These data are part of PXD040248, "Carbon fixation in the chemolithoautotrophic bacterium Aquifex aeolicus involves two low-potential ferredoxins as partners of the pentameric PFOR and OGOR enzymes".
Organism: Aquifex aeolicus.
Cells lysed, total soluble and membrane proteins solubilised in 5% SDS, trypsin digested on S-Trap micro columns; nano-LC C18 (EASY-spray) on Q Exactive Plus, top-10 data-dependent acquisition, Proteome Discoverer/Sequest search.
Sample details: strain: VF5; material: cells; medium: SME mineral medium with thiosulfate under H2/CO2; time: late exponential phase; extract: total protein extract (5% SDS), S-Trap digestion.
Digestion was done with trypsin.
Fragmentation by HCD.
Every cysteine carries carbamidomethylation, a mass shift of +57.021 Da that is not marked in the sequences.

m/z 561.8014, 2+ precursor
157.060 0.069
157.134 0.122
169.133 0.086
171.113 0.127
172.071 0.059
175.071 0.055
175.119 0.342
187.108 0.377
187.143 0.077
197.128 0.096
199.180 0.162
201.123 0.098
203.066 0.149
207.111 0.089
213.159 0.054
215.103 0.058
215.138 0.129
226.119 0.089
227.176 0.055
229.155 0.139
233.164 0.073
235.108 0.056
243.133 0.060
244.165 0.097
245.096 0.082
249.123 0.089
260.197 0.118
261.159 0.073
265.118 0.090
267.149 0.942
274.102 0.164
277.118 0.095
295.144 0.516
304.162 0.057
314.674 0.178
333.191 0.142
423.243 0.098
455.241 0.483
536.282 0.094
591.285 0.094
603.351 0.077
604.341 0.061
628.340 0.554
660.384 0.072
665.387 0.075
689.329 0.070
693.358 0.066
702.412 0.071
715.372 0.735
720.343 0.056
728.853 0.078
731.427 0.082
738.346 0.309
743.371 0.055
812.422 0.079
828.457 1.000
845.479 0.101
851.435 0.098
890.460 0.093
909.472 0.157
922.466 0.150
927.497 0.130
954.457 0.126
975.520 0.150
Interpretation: FFLSPQIDR (confidence 0.99)
Modifications: none | Cleavages seen: 5 of 8 | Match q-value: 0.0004 | Termini: one end was not made by the enzyme | Order not fixed by the main ion series: P5-D8
Peak labels: y(1) 175.119 | LS internal 201.123 | PQ internal 226.119 | FL-CO internal 233.164 | FL internal 261.159 | a(2) 267.149 | b(2) 295.144 | y(5)²⁺ 314.674 | y(5) 628.340 | y(6) 715.372 | y(7) 828.457 | y(8) 975.520